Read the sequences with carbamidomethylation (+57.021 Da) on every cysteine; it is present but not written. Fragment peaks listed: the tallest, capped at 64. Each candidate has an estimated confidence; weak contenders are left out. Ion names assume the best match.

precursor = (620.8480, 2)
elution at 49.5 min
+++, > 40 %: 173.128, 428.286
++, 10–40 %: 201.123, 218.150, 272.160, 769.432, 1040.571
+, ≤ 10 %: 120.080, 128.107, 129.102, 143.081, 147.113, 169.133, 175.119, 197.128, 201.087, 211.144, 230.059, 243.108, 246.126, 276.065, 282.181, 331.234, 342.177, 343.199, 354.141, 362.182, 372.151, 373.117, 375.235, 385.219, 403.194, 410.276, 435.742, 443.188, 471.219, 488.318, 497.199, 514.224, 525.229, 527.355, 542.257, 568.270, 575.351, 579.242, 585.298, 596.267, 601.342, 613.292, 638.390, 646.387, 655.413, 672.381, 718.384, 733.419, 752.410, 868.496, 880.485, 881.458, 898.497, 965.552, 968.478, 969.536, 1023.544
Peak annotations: y(1)-H2O+ (129.102); AA internal (143.081); y(1)+ (147.113); VP-CO internal (169.133); a(2)+ (173.128); VP internal (197.128); AE internal (201.087); b(2)+ (201.123); PL internal (211.144); y(2)+ (218.150); NQ internal (243.108); b(3)+ (272.160); PLA internal (282.181); y(3)+ (331.234); NQV internal (342.177); b(4)+ (343.199); ENQ-H2O internal (354.141); ENQ internal (372.151); y(4)-H2O+ (410.276); y(4)+ (428.286); AENQ internal (443.188); ENQV internal (471.219); y(5)+ (527.355); b(6)-H2O+ (568.270); y(6)-NH3+ (638.390); y(6)+ (655.413); y(8)-H2O+ (880.485); y(8)+ (898.497); y(9)+ (969.536); b(10)+ (1023.544); y(10)+ (1040.571)
Ranking:
  TVAAENQVPLAK (99%)
Chemical formula: C54H93N15O18; Intensity explained: 72%; Backbone bonds with an ion: 9 of 11; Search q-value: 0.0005; Stretches of unproven order: T1-V2, E5-N6

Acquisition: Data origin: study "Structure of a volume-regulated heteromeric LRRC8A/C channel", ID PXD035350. The study's record names Homo sapiens and Mus musculus. Proteolysis was carried out with trypsin. For these measurements the instrument was Orbitrap Exploris 480.